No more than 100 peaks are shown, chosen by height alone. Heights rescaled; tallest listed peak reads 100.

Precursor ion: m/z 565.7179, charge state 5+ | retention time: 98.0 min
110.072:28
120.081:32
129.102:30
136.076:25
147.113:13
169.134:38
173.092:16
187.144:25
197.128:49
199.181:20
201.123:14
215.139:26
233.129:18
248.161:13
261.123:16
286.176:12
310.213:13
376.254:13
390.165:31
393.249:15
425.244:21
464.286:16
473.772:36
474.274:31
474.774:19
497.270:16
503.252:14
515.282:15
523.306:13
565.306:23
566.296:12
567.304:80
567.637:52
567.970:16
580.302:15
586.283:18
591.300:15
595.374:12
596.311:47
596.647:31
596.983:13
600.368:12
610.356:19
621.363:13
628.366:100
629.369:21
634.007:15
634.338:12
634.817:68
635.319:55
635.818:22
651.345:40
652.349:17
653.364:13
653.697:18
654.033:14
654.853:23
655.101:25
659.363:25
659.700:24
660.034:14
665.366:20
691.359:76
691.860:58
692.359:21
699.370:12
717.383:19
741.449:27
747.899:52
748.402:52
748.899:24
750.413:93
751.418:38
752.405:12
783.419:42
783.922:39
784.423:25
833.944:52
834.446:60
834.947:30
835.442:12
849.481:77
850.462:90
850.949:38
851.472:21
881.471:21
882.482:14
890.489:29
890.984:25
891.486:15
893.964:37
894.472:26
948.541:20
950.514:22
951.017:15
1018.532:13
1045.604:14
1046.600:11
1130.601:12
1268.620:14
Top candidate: TDLHLAVVPVLTALISYHNYLDKTK
P(correct): 98%
Not ruled out: none found
PTMs: none | Chemical formula: C131H210N32O37 | Calculated monoisotopic mass: 2823.5535 Da | Mass error: -0.1 ppm | Protein match: Tuberin (TSC2, P49815) | Protein's organism: Homo sapiens
Matched peaks: imm H 110.07, y1-18 129.10, imm Y 136.08, y1 147.11, y2 248.16, internal LTA 286.18, internal PVL 310.21, y3 376.25, b8(2+) 425.24, b9(2+) 473.77, b9(2+) M+1 474.27, b9(2+) M+2 474.77, b10(2+) 523.31, b5 580.30, y9(2+) 591.30, b12-18(2+) 621.36, y10(2+) 634.82, y10(2+) M+1 635.32, y10(2+) M+2 635.82, b6 651.35, b6 M+1 652.35, y17(3+) 659.36, y17(3+) M+1 659.70, y17(3+) M+2 660.03, y11(2+) 691.36, y11(2+) M+1 691.86, y11(2+) M+2 692.36, y12(2+) 747.90, y12(2+) M+1 748.40, y12(2+) M+2 748.90, b7 750.41, b7 M+1 751.42, y13(2+) 783.42, y13(2+) M+1 783.92, y13(2+) M+2 784.42, y14(2+) 833.94, y14(2+) M+1 834.45, y14(2+) M+2 834.95, y14(2+) M+3 835.44, b8 849.48, y7 881.47, y7 M+1 882.48, y15(2+) 890.49, y15(2+) M+1 890.98, y15(2+) M+2 891.49, y8 1018.53, b10 1045.60, b10 M+1 1046.60, y10 1268.62

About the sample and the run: Organism(s): Homo sapiens. The sample: extract: K-GG peptide immunoprecipitation; dose: 15 mg protein input. Digestion protease: trypsin. Which fragmentation method? HCD.